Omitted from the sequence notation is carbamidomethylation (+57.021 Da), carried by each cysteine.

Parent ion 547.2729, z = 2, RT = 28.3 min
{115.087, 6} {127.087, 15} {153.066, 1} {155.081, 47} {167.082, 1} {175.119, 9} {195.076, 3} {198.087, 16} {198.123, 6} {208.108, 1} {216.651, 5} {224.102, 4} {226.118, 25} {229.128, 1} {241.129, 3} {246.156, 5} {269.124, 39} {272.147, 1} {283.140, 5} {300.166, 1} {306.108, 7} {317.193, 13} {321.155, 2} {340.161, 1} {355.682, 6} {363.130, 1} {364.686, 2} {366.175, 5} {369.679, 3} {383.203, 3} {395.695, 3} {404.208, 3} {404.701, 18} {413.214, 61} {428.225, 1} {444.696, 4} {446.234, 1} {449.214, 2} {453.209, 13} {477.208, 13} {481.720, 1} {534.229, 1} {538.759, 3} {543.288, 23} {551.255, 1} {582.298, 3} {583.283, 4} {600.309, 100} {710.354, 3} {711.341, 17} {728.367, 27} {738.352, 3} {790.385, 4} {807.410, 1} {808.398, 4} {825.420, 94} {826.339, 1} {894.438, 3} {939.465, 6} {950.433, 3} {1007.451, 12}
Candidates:
1) (+26.02)-AGNPQGPEAAR (strong)
Modifications: an acetaldehyde adduct on the N-terminus
Error: +0.0 ppm
Intensity explained: 85%
Cleavages seen: 9 of 10
Neutral mass: 1092.531 Da
Peak labels:
- a_2, 127.087
- b_2, 155.081
- y_1, 175.119
- int. PQ-CO, 198.123
- int. PQ, 226.118
- y_2-NH3, 229.128
- a_3, 241.129
- y_2, 246.156
- b_3, 269.124
- y_5++, 272.147
- int. PQG, 283.140
- y_3-NH3, 300.166
- y_3, 317.193
- int. NPQ, 340.161
- y_7-H2O++, 355.682
- y_7++, 364.686
- b_4, 366.175
- y_8-H2O++, 404.208
- y_8-NH3++, 404.701
- y_8++, 413.214
- y_4-H2O, 428.225
- y_4, 446.234
- b_5-NH3, 477.208
- b_6-NH3, 534.229
- p-NH3++, 538.759
- y_5, 543.288
- b_6, 551.255
- y_6-H2O, 582.298
- y_6-NH3, 583.283
- y_6, 600.309
- y_7-H2O, 710.354
- y_7-NH3, 711.341
- y_7, 728.367
- y_8-H2O, 807.410
- y_8-NH3, 808.398
- y_8, 825.420
- y_9, 939.465

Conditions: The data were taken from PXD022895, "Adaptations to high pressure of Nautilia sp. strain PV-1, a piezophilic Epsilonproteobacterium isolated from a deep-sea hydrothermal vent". The sample derives from Nautilia sp. PV-1. Conditions of this sample: strain: PV-1; material: cells; genome: NZ_CP026530. Digestion of the proteins employed trypsin. The instrument was Q Exactive HF.